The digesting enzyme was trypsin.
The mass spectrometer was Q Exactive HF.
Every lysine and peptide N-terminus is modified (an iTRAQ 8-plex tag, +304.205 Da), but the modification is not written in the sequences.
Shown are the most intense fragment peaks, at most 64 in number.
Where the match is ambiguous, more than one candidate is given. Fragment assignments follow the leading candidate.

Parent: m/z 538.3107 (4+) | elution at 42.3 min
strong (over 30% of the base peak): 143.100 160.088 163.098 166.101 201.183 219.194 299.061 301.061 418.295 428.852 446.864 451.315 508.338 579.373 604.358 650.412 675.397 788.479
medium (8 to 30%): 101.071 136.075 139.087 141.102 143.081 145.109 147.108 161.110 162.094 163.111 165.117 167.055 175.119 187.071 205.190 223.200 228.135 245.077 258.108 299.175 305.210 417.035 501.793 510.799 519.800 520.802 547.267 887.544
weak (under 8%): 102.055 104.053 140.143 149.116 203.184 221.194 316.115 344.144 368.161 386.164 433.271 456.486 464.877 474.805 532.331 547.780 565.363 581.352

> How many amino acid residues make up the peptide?
Residues: 16.

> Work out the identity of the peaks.
101.071 imm. Q
102.055 imm. E
258.108 internal-ADA
305.210 intact tag
316.115 internal-ADE
344.144 internal-DEV
386.164 internal-QAAD
418.295 b1
451.315 y1
508.338 y2
579.373 y3
604.358 b3
650.412 y4
675.397 b4
788.479 b5
887.544 b6

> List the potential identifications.
IADAIVQAADEVAAGK 0.99

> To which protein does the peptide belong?
Fumarate hydratase, mitochondrial (FH, A0A3Q1FPX0), residues 72 to 87.

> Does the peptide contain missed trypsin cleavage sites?
Missed cleavages: none.

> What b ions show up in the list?
b1, b3, b4, b5 and b6.